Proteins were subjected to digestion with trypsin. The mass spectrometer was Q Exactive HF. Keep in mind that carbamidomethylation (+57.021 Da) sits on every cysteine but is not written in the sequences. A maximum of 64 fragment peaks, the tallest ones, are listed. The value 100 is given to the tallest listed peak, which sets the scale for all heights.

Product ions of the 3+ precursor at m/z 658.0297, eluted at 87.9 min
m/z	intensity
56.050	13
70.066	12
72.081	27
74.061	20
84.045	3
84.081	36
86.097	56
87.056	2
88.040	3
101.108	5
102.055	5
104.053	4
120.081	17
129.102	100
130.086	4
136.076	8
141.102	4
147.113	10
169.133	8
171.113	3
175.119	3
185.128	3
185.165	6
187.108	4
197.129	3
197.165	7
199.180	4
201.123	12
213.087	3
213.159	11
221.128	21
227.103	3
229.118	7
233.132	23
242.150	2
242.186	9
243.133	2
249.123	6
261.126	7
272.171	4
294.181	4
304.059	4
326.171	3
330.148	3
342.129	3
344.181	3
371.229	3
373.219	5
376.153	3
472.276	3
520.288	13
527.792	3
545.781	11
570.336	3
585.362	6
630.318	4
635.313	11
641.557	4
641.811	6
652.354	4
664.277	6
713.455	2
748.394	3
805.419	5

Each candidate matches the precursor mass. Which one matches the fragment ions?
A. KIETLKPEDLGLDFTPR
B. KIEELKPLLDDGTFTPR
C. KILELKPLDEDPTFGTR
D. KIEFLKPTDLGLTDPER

A, sequence KIETLKPEDLGLDFTPR.

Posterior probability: 99%
Fragment assignments: y1 +R at 175.119; y2 +P at 272.171; y3 +T at 373.219; y4 +F at 520.288; y5 +D at 635.313; y6 +L at 748.394; y7 +G at 805.419; y11++ at 630.318; b2 +KI at 242.186; b3 +E at 371.229; b4 +T at 472.276; b5 +L at 585.362; b6 +K at 713.455; b9++ +PED at 527.792; a1 at 101.108; prec-NH3+++ at 652.354; internal-IET-H2O at 326.171; internal-PED at 342.129; internal-IET at 344.181; imm(P) at 70.066; imm(T) at 74.061; imm(E-H2O) at 84.045; imm(K-NH3) at 84.081; imm(L/I) at 86.097; imm(D) at 88.040; imm(E) at 102.055; imm(F) at 120.081